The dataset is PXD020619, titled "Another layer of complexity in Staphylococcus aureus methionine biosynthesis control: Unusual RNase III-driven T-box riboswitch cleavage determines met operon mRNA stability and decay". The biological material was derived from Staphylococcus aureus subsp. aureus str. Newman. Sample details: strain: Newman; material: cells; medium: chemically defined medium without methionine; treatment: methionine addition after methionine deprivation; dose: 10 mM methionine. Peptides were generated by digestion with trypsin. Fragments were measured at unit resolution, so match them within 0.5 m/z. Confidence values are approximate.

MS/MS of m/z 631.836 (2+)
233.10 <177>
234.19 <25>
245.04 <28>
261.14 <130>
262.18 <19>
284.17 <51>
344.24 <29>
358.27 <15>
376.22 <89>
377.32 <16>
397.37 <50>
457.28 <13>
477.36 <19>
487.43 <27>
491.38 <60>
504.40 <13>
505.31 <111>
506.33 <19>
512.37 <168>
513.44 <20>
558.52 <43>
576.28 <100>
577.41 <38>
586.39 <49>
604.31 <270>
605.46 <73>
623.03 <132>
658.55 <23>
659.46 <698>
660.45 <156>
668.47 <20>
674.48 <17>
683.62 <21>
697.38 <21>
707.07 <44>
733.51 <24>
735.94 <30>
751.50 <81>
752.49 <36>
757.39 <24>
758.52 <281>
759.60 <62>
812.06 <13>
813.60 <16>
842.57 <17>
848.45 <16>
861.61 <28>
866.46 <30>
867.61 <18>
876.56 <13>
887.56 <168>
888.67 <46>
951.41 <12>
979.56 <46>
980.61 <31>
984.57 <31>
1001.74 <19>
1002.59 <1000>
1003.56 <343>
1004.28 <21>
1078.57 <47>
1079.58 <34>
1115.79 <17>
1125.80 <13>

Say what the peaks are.
284.17: y2 +VR[Label:13C(6)15N(4)] | 397.37: y3 +I | 512.37: y4 +D | 659.46: y5 +F | 758.52: y6 +V | 887.56: y7 +E | 1002.59: y8 +D | 558.52: y9(2+) +I | 261.14: b2 +FI | 376.22: b3 +D | 505.31: b4 +E | 604.31: b5 +V | 751.50: b6 +F | 866.46: b7 +D | 979.56: b8 +I | 1078.57: b9 +V | 984.57: y8-H2O | 358.27: b3-H2O | 487.43: b4-H2O | 586.39: b5-H2O | 733.51: b6-H2O | 848.45: b7-H2O | 233.10: a2 | 576.28: a5 | 623.03: prec-H2O(2+) | 377.32: b3 isotope | 506.33: b4 isotope | 513.44: y4 isotope | 605.46: b5 isotope | 660.45: y5 isotope | 752.49: b6 isotope | 759.60: y6 isotope | 867.61: b7 isotope | 888.67: y7 isotope | 980.61: b8 isotope | 1003.56: y8 isotope | 1079.58: b9 isotope

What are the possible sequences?
FIDEVFDIVR[Label:13C(6)15N(4)]
Chance of being right: 0.99

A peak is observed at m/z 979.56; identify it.
The peak at m/z 979.56 comes from b8, that is, the first 8 residues (FIDEVFDI), charge 1+.

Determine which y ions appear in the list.
y2, y3, y4, y5, y6, y7, y8 and y9.

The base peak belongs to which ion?
What appears at m/z 1002.59 is y8, namely the last 8 residues (DEVFDIVR), charge 1+.

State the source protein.
Aminopeptidase PepS (pepS, A0A0H3K9D2), residues 174 to 183.